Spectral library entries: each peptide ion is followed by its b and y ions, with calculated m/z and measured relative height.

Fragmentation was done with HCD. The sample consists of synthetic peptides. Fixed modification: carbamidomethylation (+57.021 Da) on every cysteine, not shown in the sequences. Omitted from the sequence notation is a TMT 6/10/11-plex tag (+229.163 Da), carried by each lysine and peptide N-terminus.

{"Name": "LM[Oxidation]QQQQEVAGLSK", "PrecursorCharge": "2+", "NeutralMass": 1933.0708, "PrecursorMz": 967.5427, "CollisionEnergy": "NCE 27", "masses": [343.254,376.276,463.308,490.290,576.392,618.348,633.413,704.450,746.407,796.419,803.519,874.465,932.561,1002.524,1060.620,1131.567,1188.679,1230.635,1301.672,1316.737,1358.694,1444.796,1471.778,1558.810,1591.831], "heights": [580,610,1000,260,200,200,900,970,260,40,520,250,370,170,290,320,290,310,270,210,100,160,220,100,90], "label": ["b1+","y1+","y2+","b2+","y3+","b3+","y4+","y5+","b4+","y12++","y6+","b5+","y7+","b6+","y8+","b7+","y9+","b8+","b9+","y10+","b10+","y11+","b11+","b12+","y12+"]}

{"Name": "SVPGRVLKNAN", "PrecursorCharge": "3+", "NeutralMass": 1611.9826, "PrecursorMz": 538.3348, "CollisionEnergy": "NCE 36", "masses": [133.061,204.098,317.202,363.727,413.261,416.271,570.345,599.367,648.901,675.399,788.483,887.551,938.598], "heights": [133,67,333,489,44,1000,156,467,289,355,267,222,89], "label": ["y1+","y2+","b1+","b5++","b6++","b2+","b4+","y9++","y10++","y4+","y5+","y6+","b7+"]}

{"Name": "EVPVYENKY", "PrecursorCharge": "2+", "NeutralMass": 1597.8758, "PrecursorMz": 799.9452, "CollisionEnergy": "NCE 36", "masses": [359.213,458.281,539.339,555.334,653.382,654.402,709.408,782.425,817.466,945.488,946.508,1044.556,1060.551,1141.609,1240.677], "heights": [1000,540,110,80,230,180,30,170,90,240,200,70,50,500,80], "label": ["b1+","b2+","y2+","b3+","y3+","b4+","b8++","y4+","b5+","y5+","b6+","y6+","b7+","y7+","y8+"]}

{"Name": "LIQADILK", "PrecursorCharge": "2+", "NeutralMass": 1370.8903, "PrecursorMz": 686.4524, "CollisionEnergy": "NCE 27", "masses": [343.254,376.276,456.338,489.360,584.397,602.444,655.434,717.471,770.461,788.508,883.545,916.567,996.629,1029.651], "heights": [850,520,700,340,320,1000,230,240,810,270,160,410,160,360], "label": ["b1+","y1+","b2+","y2+","b3+","y3+","b4+","y4+","b5+","y5+","b6+","y6+","b7+","y7+"]}

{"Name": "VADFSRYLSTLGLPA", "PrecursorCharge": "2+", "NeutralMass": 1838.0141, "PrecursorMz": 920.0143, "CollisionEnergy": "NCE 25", "masses": [187.108,300.192,329.239,400.276,515.303,685.369,741.911,770.422,826.964,875.490,1181.652,1324.726,1510.790,1539.837,1652.921], "heights": [230,10,20,10,80,10,80,200,1000,50,10,50,10,20,70], "label": ["y2+","y3+","b1+","b2+","b3+","b10++","b11++","b12++","b13++","b14++","b8+","y12+","y14+","b12+","b13+"]}

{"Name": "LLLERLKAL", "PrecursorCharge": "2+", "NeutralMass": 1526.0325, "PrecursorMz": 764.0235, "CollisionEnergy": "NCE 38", "masses": [343.254,415.295,427.787,456.338,536.358,560.397,569.422,592.900,662.958,673.481,698.465,829.582,854.566,958.625,967.650,1071.709,1184.793], "heights": [1000,370,60,620,90,320,340,170,740,320,960,330,200,180,90,350,580], "label": ["b1+","y5++","b5++","b2+","y7++","y3+","b3+","y8++","b7++","y4+","b4+","y5+","b5+","y6+","b6+","y7+","y8+"]}

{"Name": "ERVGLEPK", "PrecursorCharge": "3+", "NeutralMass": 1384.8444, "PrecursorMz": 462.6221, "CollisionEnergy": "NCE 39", "masses": [237.168,258.161,336.206,359.213,376.276,392.748,457.269,473.328,505.795,514.327,602.371,671.404,772.477,913.530], "heights": [255,153,41,51,367,61,439,1000,31,51,71,20,41,92], "label": ["y2++","b2++","b4++","b1+","y1+","b5++","b6++","y2+","b7++","y7++","y3+","b4+","y5+","b6+"]}

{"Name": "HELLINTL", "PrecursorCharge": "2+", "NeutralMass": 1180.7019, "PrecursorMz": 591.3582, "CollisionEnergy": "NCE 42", "masses": [132.102,233.150,361.724,367.229,496.272,609.356,722.440,835.524,949.567], "heights": [90,190,110,340,940,1000,550,60,30], "label": ["y1+","y2+","b4++","b1+","b2+","b3+","b4+","b5+","b6+"]}

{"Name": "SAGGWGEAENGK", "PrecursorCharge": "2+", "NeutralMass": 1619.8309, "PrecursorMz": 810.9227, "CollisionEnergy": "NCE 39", "masses": [317.202,376.276,388.239,433.297,445.261,502.282,547.340,676.383,688.362,745.383,747.420,874.426,876.462,933.484,945.463,1074.505,1119.563,1176.585,1188.548,1233.606,1245.570,1304.643], "heights": [1000,440,640,770,510,720,870,380,430,330,700,710,190,580,330,340,160,160,190,310,100,200], "label": ["b1+","y1+","b2+","y2+","b3+","b4+","y3+","y4+","b5+","b6+","y5+","b7+","y6+","y7+","b8+","b9+","y8+","y9+","b10+","y10+","b11+","y11+"]}

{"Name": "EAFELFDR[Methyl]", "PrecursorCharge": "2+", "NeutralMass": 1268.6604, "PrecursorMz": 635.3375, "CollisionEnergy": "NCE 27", "masses": [189.135,304.162,359.213,430.250,451.230,564.314,577.318,693.357,706.361,819.445,840.425,911.462,966.513,1081.540], "heights": [1000,20,200,100,20,150,70,20,240,120,50,80,60,370], "label": ["y1+","y2+","b1+","b2+","y3+","y4+","b3+","y5+","b4+","b5+","y6+","y7+","b6+","b7+"]}